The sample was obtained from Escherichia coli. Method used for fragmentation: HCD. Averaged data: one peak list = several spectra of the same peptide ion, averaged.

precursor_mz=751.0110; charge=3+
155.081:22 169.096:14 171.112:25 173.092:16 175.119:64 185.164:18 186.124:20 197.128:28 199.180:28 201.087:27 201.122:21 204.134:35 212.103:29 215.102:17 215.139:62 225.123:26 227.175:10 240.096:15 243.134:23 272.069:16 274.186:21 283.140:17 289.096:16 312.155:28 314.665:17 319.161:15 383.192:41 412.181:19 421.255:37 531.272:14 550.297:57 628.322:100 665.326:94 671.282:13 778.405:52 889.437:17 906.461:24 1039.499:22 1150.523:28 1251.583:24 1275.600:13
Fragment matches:
175.12  y(1)
274.19  y(2)
421.26  y(3)
550.30  y(4)
665.33  y(5)
778.41  y(6)
906.46  y(7)
1150.52  y(9)
1251.58  y(10)
243.13  b(2)
889.44  y(7)-NH3
225.12  b(2)-H2O
312.16  b(3)-H2O
215.14  a(2)
155.08  int PG
201.12  int IS
289.10  int C[+57.0215]Q
383.19  int PGVE
671.28  int PGVEC[+57.0215]Q
Peptide call: EISPGVEC[+57.0215]QTDEQLDEFVR - 0.99
Chemical formula: C94H147N25O37S; Intensity explained: 56%; Cleavages seen: 10 of 18; Protein match: Oxygen-dependent choline dehydrogenase (betA, P17444); Taxon: Escherichia coli